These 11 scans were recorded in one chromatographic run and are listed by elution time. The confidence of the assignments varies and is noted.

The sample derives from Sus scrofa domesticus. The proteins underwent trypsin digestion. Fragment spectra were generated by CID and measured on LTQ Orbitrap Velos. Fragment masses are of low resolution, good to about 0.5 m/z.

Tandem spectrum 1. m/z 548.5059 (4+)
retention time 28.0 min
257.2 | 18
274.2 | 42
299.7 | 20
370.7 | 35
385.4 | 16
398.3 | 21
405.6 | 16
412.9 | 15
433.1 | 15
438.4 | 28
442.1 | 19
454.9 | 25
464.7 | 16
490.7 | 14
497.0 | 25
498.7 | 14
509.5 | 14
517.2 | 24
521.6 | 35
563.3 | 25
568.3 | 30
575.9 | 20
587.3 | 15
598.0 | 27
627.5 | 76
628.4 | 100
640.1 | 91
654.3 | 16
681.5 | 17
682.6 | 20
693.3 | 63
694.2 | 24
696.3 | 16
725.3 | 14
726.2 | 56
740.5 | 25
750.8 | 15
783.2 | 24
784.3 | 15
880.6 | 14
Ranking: {"LC[Carbamidomethyl]NTHNPVIEEN[Deamidated]SEDKYK": "65%", "LC[Carbamidomethyl]NTHNPVIEENSEDKYK with an M+1 precursor": "10%", "anything else": "25%"}
Identified fragments (top candidate): 274.2 (b_2+) | 370.7 (b_6++) | 385.4 (y_6++) | 438.4 (y_3+) | 628.4 (y_10++) | 640.1 (y_16+++) | 654.3 (b_11++) | 682.6 (y_5+ or b_17+++) | 726.2 (y_12++) | 740.5 (b_6+)

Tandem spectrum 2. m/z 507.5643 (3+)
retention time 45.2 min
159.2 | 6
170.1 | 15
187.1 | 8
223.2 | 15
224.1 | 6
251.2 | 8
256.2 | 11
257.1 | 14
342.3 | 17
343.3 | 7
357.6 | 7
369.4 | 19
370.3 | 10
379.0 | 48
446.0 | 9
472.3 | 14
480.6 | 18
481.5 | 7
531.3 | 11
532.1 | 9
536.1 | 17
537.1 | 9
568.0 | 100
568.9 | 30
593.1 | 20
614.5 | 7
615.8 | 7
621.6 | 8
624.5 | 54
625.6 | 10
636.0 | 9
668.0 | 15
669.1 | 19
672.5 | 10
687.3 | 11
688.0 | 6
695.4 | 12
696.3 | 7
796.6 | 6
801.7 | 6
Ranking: {"WSLPMAM[Dioxidation]SIC[Carbamidomethyl]HR": "30%", "WSLPM[Dioxidation]AMSIC[Carbamidomethyl]HR": "10%", "anything else": "60%"}
Identified fragments (top candidate): 256.2 (b_2-H2O+) | 379.0 (y_9+++) | 472.3 (y_3+) | 568.0 (y_9++) | 624.5 (y_10++) | 668.0 (y_11++) | 672.5 (y_5+)

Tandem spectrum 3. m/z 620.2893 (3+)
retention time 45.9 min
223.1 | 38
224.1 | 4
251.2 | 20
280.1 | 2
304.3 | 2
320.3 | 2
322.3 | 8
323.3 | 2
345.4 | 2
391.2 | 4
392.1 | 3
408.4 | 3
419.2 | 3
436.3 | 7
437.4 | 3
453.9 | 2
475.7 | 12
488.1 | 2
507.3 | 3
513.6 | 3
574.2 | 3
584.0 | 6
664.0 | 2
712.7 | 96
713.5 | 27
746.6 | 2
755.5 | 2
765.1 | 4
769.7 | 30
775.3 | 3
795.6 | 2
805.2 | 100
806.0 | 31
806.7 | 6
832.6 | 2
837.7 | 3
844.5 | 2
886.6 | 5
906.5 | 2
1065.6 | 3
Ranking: {"SYANPC[Carbamidomethyl]IFC[Carbamidomethyl]SEK[Carbamidomethyl]LGR": "55%", "SYANPC[Carbamidomethyl]IFC[Carbamidomethyl]SE[Carbamidomethyl]KLGR": "15%", "anything else": "30%"}
Identified fragments (top candidate): 223.1 (a_2+) | 251.2 (b_2+) | 304.3 (b_3-H2O+) | 322.3 (b_3+) | 345.4 (y_3+) | 419.2 (b_4-NH3+) | 436.3 (b_4+) | 453.9 (y_7++) | 475.7 (y_11+++) | 584.0 (y_9++) | 664.0 (y_10++) | 712.7 (y_11++) | 746.6 (y_6+) | 769.7 (y_12++) | 805.2 (y_13++) | 886.6 (y_14++) | 906.5 (y_7+)

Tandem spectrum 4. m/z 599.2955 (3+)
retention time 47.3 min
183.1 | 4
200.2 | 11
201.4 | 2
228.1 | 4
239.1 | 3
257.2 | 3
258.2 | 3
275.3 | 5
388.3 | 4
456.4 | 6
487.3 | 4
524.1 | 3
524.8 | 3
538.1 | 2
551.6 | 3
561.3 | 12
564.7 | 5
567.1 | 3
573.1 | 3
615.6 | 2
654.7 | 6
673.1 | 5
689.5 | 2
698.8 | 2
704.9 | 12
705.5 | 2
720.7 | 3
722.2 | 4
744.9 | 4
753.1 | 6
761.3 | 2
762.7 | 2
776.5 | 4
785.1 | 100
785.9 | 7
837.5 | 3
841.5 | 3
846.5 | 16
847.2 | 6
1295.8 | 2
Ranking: {"NLC[Carbamidomethyl]TW[Dioxidation]TILM[Oxidation]KPDQK": "60%", "anything else": "40%"}
Identified fragments: 200.2 (a_2+) | 228.1 (b_2+) | 257.2 (y_2-H2O+) | 258.2 (y_2-NH3+) | 275.3 (y_2+) | 388.3 (b_3+) | 487.3 (y_4+) | 561.3 (y_13+++) | 615.6 (y_5+) | 654.7 (y_10++) | 704.9 (y_11++) | 762.7 (y_6+) | 785.1 (y_12++) | 841.5 (y_13++)

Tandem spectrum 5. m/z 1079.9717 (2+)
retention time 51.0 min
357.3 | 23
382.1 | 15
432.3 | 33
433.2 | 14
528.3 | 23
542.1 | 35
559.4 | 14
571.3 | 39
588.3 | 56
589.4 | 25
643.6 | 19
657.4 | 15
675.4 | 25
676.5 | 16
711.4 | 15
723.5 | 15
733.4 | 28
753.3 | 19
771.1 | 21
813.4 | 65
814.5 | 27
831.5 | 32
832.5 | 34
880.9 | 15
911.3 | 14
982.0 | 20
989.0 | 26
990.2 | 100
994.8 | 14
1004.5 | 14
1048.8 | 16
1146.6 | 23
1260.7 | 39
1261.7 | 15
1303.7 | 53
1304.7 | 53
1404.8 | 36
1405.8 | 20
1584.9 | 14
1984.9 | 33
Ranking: {"YW[Dioxidation]C[Carbamidomethyl]PVTPNYDQDRAWR": "35%", "anything else": "65%"}
Identified fragments: 382.1 (b_2+) | 432.3 (y_3+) | 542.1 (b_3+) | 571.3 (y_4-NH3+) | 588.3 (y_4+) | 589.4 (y_4+ 13C) | 711.4 (y_11++) | 813.4 (y_6-H2O+) | 831.5 (y_6+) | 1984.9 (b_15+)

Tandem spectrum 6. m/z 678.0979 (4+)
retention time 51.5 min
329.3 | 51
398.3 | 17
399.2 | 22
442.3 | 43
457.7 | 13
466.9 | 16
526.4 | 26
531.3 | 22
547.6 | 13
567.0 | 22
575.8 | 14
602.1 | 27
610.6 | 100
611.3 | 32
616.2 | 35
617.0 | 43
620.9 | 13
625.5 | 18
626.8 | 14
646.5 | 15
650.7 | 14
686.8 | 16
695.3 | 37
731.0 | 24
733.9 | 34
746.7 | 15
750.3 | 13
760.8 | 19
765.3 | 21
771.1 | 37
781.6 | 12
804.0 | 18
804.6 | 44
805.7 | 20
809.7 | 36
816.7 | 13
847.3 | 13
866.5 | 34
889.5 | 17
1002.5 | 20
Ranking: {"LGLDLDRW[Dioxidation]M[Oxidation]TIQSAEQPHKIPGR": "80%", "anything else": "20%"}
Identified fragments: 329.3 (y_3+) | 399.2 (b_4+) | 442.3 (y_4+) | 466.9 (y_8++) | 531.3 (y_9++) | 567.0 (y_10++) | 610.6 (y_11++) | 625.5 (b_10++) | 695.3 (y_17+++) | 731.0 (y_13++) | 771.1 (y_19+++) | 781.6 (y_14++) | 804.6 (y_7+) | 805.7 (y_7+ 13C) | 809.7 (y_20+++) | 847.3 (y_21+++) | 866.5 (y_22+++) | 889.5 (b_15++) | 1002.5 (b_17++)

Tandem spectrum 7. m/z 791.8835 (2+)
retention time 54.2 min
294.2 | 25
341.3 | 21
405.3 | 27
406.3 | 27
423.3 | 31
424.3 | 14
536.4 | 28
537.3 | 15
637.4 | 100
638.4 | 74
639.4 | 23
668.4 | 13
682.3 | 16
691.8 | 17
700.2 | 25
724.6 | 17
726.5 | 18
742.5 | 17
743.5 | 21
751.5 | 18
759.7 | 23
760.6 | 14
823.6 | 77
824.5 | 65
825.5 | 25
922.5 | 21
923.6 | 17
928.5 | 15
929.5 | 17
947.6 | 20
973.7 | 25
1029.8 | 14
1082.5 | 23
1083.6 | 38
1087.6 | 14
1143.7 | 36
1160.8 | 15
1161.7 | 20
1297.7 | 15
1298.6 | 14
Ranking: {"ALTTNC[Carbamidomethyl]VWTIEM[Oxidation]K": "99%"}
Modifications: carbamidomethylation on C6 and oxidation on M12; Backbone bonds with an ion: 8 of 12
Identified fragments: 294.2 (y_2+) | 405.3 (y_3-H2O+) | 406.3 (y_3-NH3+) | 423.3 (y_3+) | 536.4 (y_4+) | 637.4 (y_5+) | 742.5 (b_7-H2O+) | 743.5 (b_7-NH3+) | 823.6 (y_6+) | 922.5 (y_7+) | 928.5 (b_8-H2O+) | 929.5 (b_8-NH3+) | 1082.5 (y_8+) | 1143.7 (b_10-NH3+) | 1297.7 (y_10+) | 1298.6 (y_10+ 13C)

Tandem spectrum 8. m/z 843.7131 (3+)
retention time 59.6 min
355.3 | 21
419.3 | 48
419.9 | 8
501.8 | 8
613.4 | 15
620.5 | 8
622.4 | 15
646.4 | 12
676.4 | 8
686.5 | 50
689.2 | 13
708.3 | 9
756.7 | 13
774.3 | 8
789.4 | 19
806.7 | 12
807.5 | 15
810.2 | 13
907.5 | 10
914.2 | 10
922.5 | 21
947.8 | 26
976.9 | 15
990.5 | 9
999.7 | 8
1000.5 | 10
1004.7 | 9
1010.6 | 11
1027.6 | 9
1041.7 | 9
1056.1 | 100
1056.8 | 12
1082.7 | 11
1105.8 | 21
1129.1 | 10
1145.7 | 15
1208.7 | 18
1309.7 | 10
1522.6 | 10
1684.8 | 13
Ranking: {"GVKDC[Carbamidomethyl]VFC[Carbamidomethyl]ELTDSATC[Carbamidomethyl]PGIPM[Oxidation]R": "80%", "GVKDC[Carbamidomethyl]VFC[Carbamidomethyl]ELTDSATC[Carbamidomethyl]PGIP[Oxidation]MR": "5%"}
Identified fragments (top candidate): 419.3 (y_3+) | 646.4 (b_11-H2O++) | 686.5 (y_6+) | 756.7 (b_13++) | 789.4 (b_7-NH3+) | 806.7 (b_7+) | 922.5 (b_16++) | 947.8 (y_8+) | 990.5 (b_18-H2O++) | 999.7 (b_18++) | 1000.5 (y_9-H2O+) | 1056.1 (b_19++) | 1105.8 (y_10+) | 1208.7 (b_10+) | 1309.7 (b_11+)

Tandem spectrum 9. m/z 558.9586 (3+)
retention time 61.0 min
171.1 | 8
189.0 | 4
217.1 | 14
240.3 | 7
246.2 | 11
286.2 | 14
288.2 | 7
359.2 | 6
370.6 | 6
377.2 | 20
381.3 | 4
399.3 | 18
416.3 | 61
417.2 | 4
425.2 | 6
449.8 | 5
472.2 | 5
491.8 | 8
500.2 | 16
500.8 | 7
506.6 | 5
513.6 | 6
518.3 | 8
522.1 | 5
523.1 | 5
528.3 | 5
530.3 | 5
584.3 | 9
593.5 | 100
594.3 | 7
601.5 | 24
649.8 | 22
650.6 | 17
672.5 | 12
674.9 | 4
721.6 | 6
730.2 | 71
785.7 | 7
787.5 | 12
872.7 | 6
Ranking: {"TDC[Carbamidomethyl]IWTILAK[Carbamidomethyl]PGSR": "75%", "anything else": "25%"}
Identified fragments: 217.1 (b_2+) | 359.2 (b_3-H2O+) | 377.2 (b_3+) | 399.3 (y_4-NH3+) | 416.3 (y_4+) | 417.2 (y_4+ 13C) | 449.8 (y_8++) | 472.2 (b_4-H2O+) | 500.2 (y_9++) | 584.3 (y_5-NH3+ or y_10-H2O++) | 593.5 (y_10++) | 601.5 (y_5+) | 649.8 (y_11++) | 672.5 (y_6+) | 730.2 (y_12++) | 787.5 (y_13++)

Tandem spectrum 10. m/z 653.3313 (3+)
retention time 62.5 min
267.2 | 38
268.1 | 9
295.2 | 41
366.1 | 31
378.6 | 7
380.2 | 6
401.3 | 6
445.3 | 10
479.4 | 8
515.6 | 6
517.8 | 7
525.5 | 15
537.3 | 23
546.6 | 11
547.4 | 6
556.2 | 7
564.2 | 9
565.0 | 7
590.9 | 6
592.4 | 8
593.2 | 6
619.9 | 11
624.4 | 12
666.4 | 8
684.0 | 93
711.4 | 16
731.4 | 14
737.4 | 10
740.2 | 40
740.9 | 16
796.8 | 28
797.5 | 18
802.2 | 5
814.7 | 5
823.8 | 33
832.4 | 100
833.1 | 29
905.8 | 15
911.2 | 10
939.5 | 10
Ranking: {"FFALLTPTW[Oxidation]KAETTC[Carbamidomethyl]R": "50%", "FFALLTP[Oxidation]TWKAETTC[Carbamidomethyl]R": "20%", "anything else": "30%"}
Identified fragments (top candidate): 267.2 (a_2+) | 295.2 (b_2+) | 366.1 (b_3+) | 479.4 (b_4+) | 537.3 (y_4+) | 547.4 (b_9++) | 592.4 (b_5+) | 624.4 (y_10-H2O++) | 666.4 (y_5+) | 684.0 (y_11++) | 711.4 (b_12++) | 731.4 (y_12-H2O++) | 737.4 (y_6+) | 740.2 (y_12++) | 796.8 (y_13++) | 832.4 (y_14++) | 905.8 (y_15++)

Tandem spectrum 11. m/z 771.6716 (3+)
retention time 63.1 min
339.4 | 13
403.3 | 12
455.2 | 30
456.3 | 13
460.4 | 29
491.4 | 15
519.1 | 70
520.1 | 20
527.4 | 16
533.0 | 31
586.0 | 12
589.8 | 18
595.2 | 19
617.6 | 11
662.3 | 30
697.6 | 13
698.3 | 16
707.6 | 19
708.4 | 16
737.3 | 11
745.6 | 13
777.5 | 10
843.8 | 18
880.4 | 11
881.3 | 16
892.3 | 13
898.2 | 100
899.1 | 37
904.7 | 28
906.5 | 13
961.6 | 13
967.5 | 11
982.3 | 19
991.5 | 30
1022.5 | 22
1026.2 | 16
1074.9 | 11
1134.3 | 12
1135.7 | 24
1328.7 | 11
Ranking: {"GM[Oxidation]GAWPSW[Dioxidation]TLNC[Carbamidomethyl]QNSDTLAR": "30%", "GMGAW[Oxidation]PSW[Dioxidation]TLNC[Carbamidomethyl]QNSDTLAR": "5%", "anything else": "65%"}
Identified fragments (top candidate): 460.4 (y_4+) | 491.4 (a_5+) | 519.1 (b_5+) | 520.1 (b_5+ 13C) | 533.0 (y_9++) | 589.8 (y_10++) | 662.3 (y_6+) | 898.2 (y_15++) | 904.7 (y_8+) | 982.3 (y_16-H2O++) | 1022.5 (b_9+) | 1135.7 (b_10+)